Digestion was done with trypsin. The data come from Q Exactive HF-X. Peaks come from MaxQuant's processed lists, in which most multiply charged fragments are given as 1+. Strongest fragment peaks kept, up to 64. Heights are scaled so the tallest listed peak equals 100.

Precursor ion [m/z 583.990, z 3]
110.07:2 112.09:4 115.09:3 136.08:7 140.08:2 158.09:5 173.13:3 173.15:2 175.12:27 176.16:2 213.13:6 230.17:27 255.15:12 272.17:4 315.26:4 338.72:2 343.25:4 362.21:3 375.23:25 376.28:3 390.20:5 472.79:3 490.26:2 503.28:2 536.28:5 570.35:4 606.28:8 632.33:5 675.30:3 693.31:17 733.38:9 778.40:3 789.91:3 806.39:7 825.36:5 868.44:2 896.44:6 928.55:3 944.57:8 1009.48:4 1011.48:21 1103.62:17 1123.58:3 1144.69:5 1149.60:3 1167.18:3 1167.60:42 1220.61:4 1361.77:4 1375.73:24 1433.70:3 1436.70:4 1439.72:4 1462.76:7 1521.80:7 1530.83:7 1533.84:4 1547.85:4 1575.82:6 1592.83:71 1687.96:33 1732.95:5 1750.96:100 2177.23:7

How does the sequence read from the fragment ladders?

Precursor record: m/z 583.990 | charge 3+ | neutral mass 1748.948 Da.

Beginning at water plus a proton (19.018), read the y ions from the C-terminus:
y1 175.12: +156.10 = R
y3 375.23: +200.11 = tentatively L/I + S, or T + V, order unknown
y4 490.26: +115.03 = D
y6 944.57: +454.31 = tentatively K(+229.16) + P, order unknown
y8 1144.69: +200.12 = tentatively L/I + S, or T + V, order unknown
MH+ - last y ion: 605.27 = an open gap

The b ions, taken from the N-terminus, build up from a proton (1.007):
b1 390.20: +389.19 = C(+57.02) with the terminal +229.16
b3 606.28: +216.08 = tentatively D + T, or E + S, order unknown
b4 693.31: +87.03 = S
b5 806.39: +113.08 = L/I
b ion 1375.73: +569.34 = an open gap
b ion 1462.76: +87.03 = S
From the last b ion up to MH+ less water: 269.18 = tentatively L/I + R, order unknown

Given the precursor mass, the b ion at 1462.76 and the y ion at 175.12 break bonds that are 113.08 apart: L/I

Reading, N- to C-terminus: (tmt)-C(cam)[216.08 Da]SL[454.31 Da]DSLR (unresolved stretches are given as masses). L is written for L/I.

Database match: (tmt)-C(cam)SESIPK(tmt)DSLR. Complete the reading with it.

SE accounts for the 216.08 gap (calc. 216.075).
PK(tmt) accounts for the 454.31 gap (calc. 454.311).
Whole peptide: calculated 1748.950 Da, measured 1748.948.

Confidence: 99%
Peak assignments:
112.09,Imm-R-NH3
158.09,y1-NH3+
175.12,y1+
230.17,tag ion
362.21,a1+
375.23,y3+
390.20,b1+
472.79,y6++
490.26,y4+
570.35,int(PK(tmt)D)
606.28,b3+
675.30,b4-H2O+
693.31,b4+
778.40,a5+
806.39,b5+
944.57,y6+
1144.69,y8+
1375.73,b8+
1462.76,b9+